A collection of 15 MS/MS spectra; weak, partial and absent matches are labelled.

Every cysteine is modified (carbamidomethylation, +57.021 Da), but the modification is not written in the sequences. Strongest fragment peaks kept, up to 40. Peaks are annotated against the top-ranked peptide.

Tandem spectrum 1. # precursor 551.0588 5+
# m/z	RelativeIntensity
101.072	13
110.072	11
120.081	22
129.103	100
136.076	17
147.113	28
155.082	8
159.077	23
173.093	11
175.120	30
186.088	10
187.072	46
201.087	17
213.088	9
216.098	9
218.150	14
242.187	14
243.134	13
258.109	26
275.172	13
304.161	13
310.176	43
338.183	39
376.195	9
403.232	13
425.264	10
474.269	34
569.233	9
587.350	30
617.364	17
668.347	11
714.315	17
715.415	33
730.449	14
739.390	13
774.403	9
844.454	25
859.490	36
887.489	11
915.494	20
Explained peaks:
y1 +R 175.12
y3 +HL 425.26
y5 +QD 668.35
y6 +A 739.39
b4²⁺ 258.11
b7 +AAG 714.32
b5-NH3 569.23
a1 101.07
a2 216.10
H immonium 110.07
First choice: QDRDAAGCTPDGRLPDASQAQDHLR selected as M+1 (probable, 85%)

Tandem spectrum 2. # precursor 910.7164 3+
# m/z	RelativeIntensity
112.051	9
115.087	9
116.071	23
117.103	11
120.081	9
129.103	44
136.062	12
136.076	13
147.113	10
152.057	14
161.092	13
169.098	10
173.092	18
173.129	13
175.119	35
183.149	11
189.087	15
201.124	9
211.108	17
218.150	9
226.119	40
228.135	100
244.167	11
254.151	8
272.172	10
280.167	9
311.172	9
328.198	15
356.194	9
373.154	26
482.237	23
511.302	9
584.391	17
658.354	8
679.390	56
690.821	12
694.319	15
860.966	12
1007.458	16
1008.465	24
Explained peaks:
y1 +R 175.12
y4²⁺ +LAK 244.17
y5 +P 584.39
b2 +TS 189.09
b12²⁺ 690.82
a2 161.09
Y immonium 136.08
First choice: TSIDQSINYKDDS(ph)S(ph)DDEAPLAKR selected as M+2 (outside chance, 15%); alternatively TSIDQS(ph)INYKDDSS(ph)DDEAPLAKR selected as M+2 (outside chance, 10%); alternatively TSIDQS(ph)INYKDDS(ph)SDDEAPLAKR selected as M+2 (outside chance, 10%)
Same sequence; the site is what is uncertain.

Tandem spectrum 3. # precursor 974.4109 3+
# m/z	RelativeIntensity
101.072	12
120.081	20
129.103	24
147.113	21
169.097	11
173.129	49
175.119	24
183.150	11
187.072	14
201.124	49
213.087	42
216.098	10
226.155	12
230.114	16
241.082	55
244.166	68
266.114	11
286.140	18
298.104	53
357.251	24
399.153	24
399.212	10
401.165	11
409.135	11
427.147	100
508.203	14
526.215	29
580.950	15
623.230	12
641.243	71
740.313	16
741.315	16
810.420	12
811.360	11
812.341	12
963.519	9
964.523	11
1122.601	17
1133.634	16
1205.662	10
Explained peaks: nothing assigned
First choice: not identified

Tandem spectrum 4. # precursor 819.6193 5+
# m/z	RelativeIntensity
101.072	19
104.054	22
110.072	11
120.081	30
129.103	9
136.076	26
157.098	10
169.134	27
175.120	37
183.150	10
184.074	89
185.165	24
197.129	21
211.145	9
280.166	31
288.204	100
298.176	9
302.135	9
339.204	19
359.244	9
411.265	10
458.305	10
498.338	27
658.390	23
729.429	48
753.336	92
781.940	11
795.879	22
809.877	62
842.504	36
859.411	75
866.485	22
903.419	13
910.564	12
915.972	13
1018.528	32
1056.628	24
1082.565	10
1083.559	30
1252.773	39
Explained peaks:
y1 +R 175.12
y2 +L 288.20
y16²⁺ 866.49
y19²⁺ +GSC 1018.53
y21²⁺ +GA 1082.57
b13²⁺ 753.34
b14²⁺ +I 809.88
b15²⁺ +V 859.41
b16²⁺ +I 915.97
int. VG-CO 129.10
int. VG 157.10
int. AET 302.14
H immonium 110.07
F immonium 120.08
Y immonium 136.08
First choice: RYFADLDAHAETDIVIVGAGSCGLSAAYVLSTLRPDLR selected as M+1 (uncertain, 40%)

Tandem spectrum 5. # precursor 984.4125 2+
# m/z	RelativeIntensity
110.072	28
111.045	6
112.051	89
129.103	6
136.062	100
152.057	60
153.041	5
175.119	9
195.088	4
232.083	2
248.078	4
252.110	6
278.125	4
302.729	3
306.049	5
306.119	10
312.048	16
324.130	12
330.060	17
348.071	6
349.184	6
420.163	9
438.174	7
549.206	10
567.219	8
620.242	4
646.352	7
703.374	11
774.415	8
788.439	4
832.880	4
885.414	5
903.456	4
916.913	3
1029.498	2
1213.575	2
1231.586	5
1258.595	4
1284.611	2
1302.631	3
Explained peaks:
y1 +R 175.12
y3 +SS 349.18
y6 +PSL 646.35
y7 +G 703.37
y8 +A 774.42
y9 +E 903.46
b3 +EGH 324.13
b4 +N 438.17
b5 +E 567.22
y13-H3PO4 1231.59
y14-H3PO4 1302.63
b3-H2O 306.12
b4-H2O 420.16
b5-H2O 549.21
b6-H2O 620.24
H immonium 110.07
First choice: EGHNEAGTTS(ph)EAGPSLSSR selected as M+1 (uncertain, 50%); alternatively EGHNEAGTT(ph)SEAGPSLSSR selected as M+1 (outside chance, 25%); alternatively EGHNEAGT(ph)TSEAGPSLSSR selected as M+1 (outside chance, 20%)
Same sequence; the site is what is uncertain.

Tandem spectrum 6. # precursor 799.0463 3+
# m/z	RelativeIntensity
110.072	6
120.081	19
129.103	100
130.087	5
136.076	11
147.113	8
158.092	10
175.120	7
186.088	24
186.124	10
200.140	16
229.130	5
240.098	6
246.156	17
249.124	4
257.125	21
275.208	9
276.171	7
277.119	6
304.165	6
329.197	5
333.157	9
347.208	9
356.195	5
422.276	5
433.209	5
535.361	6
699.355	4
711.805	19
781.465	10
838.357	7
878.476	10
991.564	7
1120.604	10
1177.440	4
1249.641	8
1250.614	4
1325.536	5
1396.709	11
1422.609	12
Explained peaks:
y1 +R 175.12
y2 +A 246.16
y8 838.36
y13 1325.54
y14 +P 1422.61
y14²⁺ 711.81
b2 +NA 186.09
b3 +A 257.13
b4 +V 356.20
b3-NH3 240.10
a2 158.09
a3 229.13
int. FVG 304.17
int. NAF 333.16
F immonium 120.08
First choice: NAAVNAFVGKPPSTSDGMSMADAR selected as M+1 (probable, 85%)

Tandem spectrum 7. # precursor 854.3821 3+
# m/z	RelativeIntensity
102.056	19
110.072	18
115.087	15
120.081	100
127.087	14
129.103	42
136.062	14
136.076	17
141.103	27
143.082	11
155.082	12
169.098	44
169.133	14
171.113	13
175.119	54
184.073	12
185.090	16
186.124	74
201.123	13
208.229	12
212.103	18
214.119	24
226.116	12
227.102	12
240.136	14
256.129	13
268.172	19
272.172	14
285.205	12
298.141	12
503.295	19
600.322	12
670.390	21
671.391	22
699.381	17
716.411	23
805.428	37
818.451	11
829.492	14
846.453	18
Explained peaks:
y1 +R 175.12
y5 503.30
y7 +NV 716.41
y8 +L 829.49
b2 +NV 214.12
y7-NH3 699.38
a2 186.12
H immonium 110.07
F immonium 120.08
First choice: NVFSSNHGGNSM(ox)STGS(ph)ALNVAGSIR selected as M+1 (outside chance, 25%); alternatively NVFSSNHGGNSM(ox)S(ph)TGSALNVAGSIR selected as M+1 (outside chance, 10%); alternatively NVFS(ph)SNHGGNSM(ox)STGSALNVAGSIR selected as M+1 (outside chance, 5%); alternatively NVFSSNHGGNSM(ox)ST(ph)GSALNVAGSIR selected as M+1 (outside chance, 5%)
Same sequence; the site is what is uncertain.

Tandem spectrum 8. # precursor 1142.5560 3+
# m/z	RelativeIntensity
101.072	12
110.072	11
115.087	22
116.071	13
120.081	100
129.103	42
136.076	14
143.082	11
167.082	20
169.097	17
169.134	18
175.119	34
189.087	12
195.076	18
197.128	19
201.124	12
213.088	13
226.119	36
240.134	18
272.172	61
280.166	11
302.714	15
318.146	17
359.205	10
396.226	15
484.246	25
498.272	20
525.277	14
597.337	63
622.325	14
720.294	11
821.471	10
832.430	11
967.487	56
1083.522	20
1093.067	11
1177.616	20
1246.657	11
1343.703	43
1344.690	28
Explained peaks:
y1 +R 175.12
y2 +P 272.17
y4 +PE 498.27
y5 +V 597.34
y9 967.49
y9²⁺ 484.25
y11 +PL 1177.62
b2 +ST 189.09
y13-H3PO4 1343.70
b3-H2O 318.15
int. PA 169.10
int. VP-CO 169.13
int. VP 197.13
F immonium 120.08
First choice: STFTDDAVVEALKS(ph)PTKIPS(ph)PLPASDVPEPR selected as M+1 (favoured, 70%); alternatively STFTDDAVVEALKSPT(ph)KIPS(ph)PLPASDVPEPR selected as M+1 (outside chance, 10%); alternatively STFT(ph)DDAVVEALKSPTKIPS(ph)PLPASDVPEPR selected as M+1 (outside chance, 5%)
Same sequence; the site is what is uncertain.

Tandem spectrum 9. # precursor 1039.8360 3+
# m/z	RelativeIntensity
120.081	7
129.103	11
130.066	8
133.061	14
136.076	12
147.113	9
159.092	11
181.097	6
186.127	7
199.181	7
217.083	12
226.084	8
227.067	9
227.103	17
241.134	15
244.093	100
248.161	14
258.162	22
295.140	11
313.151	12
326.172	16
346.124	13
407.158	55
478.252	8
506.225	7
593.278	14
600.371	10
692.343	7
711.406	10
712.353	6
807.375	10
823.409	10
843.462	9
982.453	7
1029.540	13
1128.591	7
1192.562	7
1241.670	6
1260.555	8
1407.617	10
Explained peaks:
y1 +K 147.11
y5 600.37
y7 +DQ 843.46
y8 +W 1029.54
y9 +V 1128.59
y10 +L 1241.67
y1-H2O 129.10
y6-NH3 711.41
a2 258.16
int. PVE 326.17
Y immonium 136.08
W immonium 159.09
First choice: WVPTN(deam)PGEYDTTTDQGILVWDQPVEKK (outside chance, 35%); alternatively WVPTNPGEYDTTTDQGILVWDQPVEKK selected as M+1 (outside chance, 15%); alternatively WVPTNPGEYDTTTDQ(deam)GILVWDQPVEKK (outside chance, 10%)
The extra dalton could be deamidation or an isotope peak.

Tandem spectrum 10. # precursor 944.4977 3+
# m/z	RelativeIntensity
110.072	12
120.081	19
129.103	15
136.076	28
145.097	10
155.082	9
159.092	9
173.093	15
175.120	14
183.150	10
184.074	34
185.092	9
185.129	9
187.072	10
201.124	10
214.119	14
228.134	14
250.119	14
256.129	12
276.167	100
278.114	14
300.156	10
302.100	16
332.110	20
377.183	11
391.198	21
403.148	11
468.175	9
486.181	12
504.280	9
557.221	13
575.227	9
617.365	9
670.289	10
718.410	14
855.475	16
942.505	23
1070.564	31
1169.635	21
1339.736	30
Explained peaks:
y1 +R 175.12
y2 +T 276.17
y3 +D 391.20
y4 +L 504.28
y5 +L 617.37
y6 +T 718.41
y7 +H 855.48
y8 +S 942.51
y9 +Q 1070.56
y10 +V 1169.64
y12 +GL 1339.74
b2 +AT 173.09
b6 575.23
b2-H2O 155.08
b3-H2O 256.13
b5-H2O 486.18
b6-H2O 557.22
a2 145.10
int. AL 185.13
int. DA 187.07
int. SL 201.12
int. VN 214.12
int. LN 228.13
int. NY-CO 250.12
int. NY 278.11
int. DAL 300.16
int. DDA 302.10
int. TDD 332.11
int. VNY 377.18
int. TDDA 403.15
H immonium 110.07
Y immonium 136.08
First choice: ATTDDALVNYLNSLGLVQSHTLLDTR selected as M+1 (probable, 90%)

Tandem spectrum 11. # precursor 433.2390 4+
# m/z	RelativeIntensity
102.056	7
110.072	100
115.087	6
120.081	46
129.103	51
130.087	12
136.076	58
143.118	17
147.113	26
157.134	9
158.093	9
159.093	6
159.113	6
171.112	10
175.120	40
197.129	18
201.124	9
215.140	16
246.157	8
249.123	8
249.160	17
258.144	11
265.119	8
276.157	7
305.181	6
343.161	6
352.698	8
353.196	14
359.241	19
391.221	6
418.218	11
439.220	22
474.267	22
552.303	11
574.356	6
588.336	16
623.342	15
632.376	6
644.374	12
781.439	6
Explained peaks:
y1 +R 175.12
y2 +A 246.16
y3 +I 359.24
y4 +D 474.27
y6 +GL 644.37
y7 +H 781.44
y7²⁺ 391.22
b6²⁺ 352.70
b7²⁺ +M 418.22
y1-NH3 158.09
H immonium 110.07
b6²⁺ 13C 353.20
First choice: HKTSLHMIHGLDIAR selected as M+1 (secure, 98%)

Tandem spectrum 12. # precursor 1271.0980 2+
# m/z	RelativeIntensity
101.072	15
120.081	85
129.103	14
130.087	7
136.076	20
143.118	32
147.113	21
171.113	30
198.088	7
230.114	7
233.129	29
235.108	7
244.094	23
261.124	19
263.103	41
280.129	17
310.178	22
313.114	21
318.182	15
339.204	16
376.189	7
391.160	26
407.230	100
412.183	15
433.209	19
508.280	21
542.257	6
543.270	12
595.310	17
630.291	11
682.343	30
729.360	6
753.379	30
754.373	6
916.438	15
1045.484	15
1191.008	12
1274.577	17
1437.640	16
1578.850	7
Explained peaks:
y1 +K 147.11
y2 +Y 310.18
y3 +P 407.23
y4 +T 508.28
y5 +S 595.31
y6 +S 682.34
y7 +A 753.38
y8 +Y 916.44
y9 +E 1045.48
b2 +GL 171.11
b3 +F 318.18
b4 +D 433.21
y1-H2O 129.10
y1-NH3 130.09
b6-H2O 630.29
b7-H2O 729.36
a2 143.12
int. TQ 230.11
int. PY-CO 233.13
int. YA 235.11
int. DQ 244.09
int. PY 261.12
int. FD 263.10
int. LFD 376.19
int. FDQ 391.16
Q immonium 101.07
F immonium 120.08
Y immonium 136.08
First choice: GLFDQSVLNEYTQEYASSTPYK selected as M+1 (probable, 95%)

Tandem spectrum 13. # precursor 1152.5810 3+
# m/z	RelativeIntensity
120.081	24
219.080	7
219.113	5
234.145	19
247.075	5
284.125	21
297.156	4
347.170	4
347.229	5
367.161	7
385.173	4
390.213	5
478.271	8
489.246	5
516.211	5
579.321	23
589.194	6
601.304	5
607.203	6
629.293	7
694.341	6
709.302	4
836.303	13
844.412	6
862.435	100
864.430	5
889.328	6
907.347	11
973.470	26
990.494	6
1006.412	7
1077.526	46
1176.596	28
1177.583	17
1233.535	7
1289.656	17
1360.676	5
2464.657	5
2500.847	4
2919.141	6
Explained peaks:
y2 +SK 234.15
y3 +L 347.23
y4 +M 478.27
y5 +T 579.32
y6 +D 694.34
y8 +PA 862.44
y9 +Q 990.49
y10 +S 1077.53
y11 +V 1176.60
y9-NH3 973.47
int. FA 219.11
int. PAD 284.13
int. QPA 297.16
int. AGFA 347.17
int. PADT 385.17
int. PADTM 516.21
int. PADTML 629.29
F immonium 120.08
First choice: DM(ox)SDSAQTAVNLGSGLIAGFAAAIVSQPADTMLSK selected as M+2 (favoured, 80%); alternatively DM(ox)SDSAQTAVN(deam)LGSGLIAGFAAAIVSQPADTMLSK selected as M+1 (outside chance, 10%)
The extra dalton could be deamidation or an isotope peak.

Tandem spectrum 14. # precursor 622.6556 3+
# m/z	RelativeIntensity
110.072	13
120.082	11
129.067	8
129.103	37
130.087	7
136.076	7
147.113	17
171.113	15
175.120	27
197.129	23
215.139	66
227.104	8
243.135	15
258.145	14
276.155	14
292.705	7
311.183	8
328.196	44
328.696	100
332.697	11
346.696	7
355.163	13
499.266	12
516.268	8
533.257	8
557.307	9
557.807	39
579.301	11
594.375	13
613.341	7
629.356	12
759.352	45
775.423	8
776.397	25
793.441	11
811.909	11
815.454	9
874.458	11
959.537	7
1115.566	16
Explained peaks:
y1 +K 147.11
y2 +E 276.16
y4 +QE 533.26
y6 +PE 759.35
y14²⁺ 776.40
y15²⁺ +A 811.91
y16³⁺ +I 579.30
b2 +EI 243.14
y1-H2O 129.10
y1-NH3 130.09
y2-H2O 258.15
b9-H2O 874.46
a2 215.14
int. PGR 311.18
int. PEQ 355.16
First choice: EIAPGRPGNLTPEQEEK selected as M+1 (probable, 90%)

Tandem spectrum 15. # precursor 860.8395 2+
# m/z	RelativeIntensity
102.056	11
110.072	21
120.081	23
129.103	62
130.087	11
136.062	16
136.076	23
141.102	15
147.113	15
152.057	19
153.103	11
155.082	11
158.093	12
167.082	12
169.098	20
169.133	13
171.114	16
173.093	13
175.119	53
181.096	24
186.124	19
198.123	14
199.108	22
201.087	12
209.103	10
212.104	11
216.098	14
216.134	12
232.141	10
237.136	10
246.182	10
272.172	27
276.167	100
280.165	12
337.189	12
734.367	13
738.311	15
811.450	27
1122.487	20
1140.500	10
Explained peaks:
y1 +R 175.12
y2 +T 276.17
y6 738.31
b2 +KS 216.13
y1-NH3 158.09
y10-H3PO4 1140.50
b2-H2O 198.12
b2-NH3 199.11
E immonium 102.06
F immonium 120.08
First choice: KSS(ph)VSS(ph)FVSEMDTR selected as M+1 (uncertain, 45%); alternatively KSS(ph)VS(ph)SFVSEMDTR selected as M+1 (outside chance, 30%)
Same sequence; the site is what is uncertain.

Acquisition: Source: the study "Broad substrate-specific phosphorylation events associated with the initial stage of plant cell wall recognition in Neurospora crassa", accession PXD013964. The analysed material came from Neurospora crassa. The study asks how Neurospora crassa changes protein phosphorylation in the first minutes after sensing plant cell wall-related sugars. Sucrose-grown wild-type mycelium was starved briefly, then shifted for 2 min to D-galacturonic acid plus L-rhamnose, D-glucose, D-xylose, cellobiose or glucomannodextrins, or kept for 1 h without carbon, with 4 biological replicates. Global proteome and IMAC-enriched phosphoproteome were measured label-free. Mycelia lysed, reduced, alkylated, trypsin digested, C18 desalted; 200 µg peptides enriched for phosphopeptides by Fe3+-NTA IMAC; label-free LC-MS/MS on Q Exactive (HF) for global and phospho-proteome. Proteins were proteolysed with trypsin.